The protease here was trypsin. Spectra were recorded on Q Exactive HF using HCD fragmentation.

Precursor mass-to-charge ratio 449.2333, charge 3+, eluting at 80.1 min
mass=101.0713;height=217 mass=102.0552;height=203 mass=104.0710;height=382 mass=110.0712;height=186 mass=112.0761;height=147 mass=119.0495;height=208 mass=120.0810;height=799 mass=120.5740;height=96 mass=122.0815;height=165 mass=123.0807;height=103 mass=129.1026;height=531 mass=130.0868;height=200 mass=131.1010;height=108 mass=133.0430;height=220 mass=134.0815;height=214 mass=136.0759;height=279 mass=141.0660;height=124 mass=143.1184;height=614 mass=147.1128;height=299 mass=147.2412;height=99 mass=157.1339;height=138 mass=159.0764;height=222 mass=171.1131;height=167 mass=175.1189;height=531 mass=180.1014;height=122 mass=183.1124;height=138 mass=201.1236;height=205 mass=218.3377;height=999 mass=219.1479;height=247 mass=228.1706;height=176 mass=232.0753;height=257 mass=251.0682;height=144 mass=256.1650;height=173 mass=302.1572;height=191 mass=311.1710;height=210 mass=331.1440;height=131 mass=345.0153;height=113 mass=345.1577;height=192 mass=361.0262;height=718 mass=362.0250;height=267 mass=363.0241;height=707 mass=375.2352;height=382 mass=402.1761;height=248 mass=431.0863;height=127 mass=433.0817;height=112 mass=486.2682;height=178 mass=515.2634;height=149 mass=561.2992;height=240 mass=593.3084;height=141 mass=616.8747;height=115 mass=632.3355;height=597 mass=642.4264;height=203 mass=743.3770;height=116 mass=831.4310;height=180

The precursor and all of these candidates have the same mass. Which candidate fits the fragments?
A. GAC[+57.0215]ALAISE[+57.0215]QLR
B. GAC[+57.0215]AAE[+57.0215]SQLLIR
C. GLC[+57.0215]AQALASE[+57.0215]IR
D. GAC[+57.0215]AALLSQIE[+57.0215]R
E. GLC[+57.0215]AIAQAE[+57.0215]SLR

The peptide is GLC[+57.0215]AIAQAE[+57.0215]SLR (E). Series b and y, matched ions: 1 for A, 2 for B, 6 for C, 1 for D and 9 for E.

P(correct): 0.90
Peak annotations: 175.12 y1; 375.24 y3; 561.30 y4; 632.34 y5; 831.43 y7; 171.11 b2; 331.14 b3; 402.18 b4; 515.26 b5; 143.12 a2; 256.17 AIA internal; 345.16 LC[+57.0215]A internal; 101.07 imm(Q); 133.04 imm(C(cam))